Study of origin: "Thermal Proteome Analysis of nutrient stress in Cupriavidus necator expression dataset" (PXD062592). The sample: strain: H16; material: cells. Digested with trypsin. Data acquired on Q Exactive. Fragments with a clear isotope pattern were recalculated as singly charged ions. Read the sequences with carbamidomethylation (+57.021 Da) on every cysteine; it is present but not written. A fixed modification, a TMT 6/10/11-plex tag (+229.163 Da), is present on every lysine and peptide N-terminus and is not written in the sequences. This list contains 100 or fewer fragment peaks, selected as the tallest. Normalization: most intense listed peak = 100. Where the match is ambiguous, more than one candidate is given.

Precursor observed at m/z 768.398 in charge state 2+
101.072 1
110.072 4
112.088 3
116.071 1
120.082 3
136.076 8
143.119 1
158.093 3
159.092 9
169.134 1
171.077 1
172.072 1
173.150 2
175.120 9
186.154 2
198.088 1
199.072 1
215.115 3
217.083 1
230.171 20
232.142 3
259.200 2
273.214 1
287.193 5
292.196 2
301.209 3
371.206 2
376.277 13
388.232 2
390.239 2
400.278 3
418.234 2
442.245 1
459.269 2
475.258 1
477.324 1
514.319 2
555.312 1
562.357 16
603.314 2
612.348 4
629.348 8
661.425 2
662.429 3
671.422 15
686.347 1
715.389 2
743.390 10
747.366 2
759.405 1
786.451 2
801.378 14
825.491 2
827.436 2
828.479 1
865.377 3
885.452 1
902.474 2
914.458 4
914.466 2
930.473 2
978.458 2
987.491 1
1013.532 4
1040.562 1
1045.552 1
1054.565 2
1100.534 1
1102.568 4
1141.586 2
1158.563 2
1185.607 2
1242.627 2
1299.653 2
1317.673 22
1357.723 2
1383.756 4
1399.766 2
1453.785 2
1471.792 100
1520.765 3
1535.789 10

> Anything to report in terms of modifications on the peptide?
Yes. Present: oxidation on M6.

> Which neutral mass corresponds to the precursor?
1534.781 Da, which is the difference m/z − 1.00728 multiplied by 2.

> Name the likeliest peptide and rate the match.
GMGGAM(+15.99)DLVAGVGR
Certainty: almost certain

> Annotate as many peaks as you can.
* 175.120 = y1
* 232.142 = y2
* 388.232 = y4
* 459.269 = y5
* 671.422 = y7
* 786.451 = y8
* 287.193 = b1
* 418.234 = b2
* 475.258 = b3
* 603.314 = b5
* 865.377 = b7
* 978.458 = b8
* 158.093 = y1-NH3
* 215.115 = y2-NH3
* 371.206 = y4-NH3
* 442.245 = y5-NH3
* 987.491 = y10-NH3
* 1054.565 = y12-CH4SO
* 1185.607 = y13-CH4SO
* 801.378 = b7-CH4SO
* 914.466 = b8-CH4SO
* 1013.532 = b9-CH4SO
* 1141.586 = b11-CH4SO
* 259.200 = a1
* 390.239 = a2
* 1535.789 = parent
* 112.088 = immonium R-NH3
* 230.171 = intact tag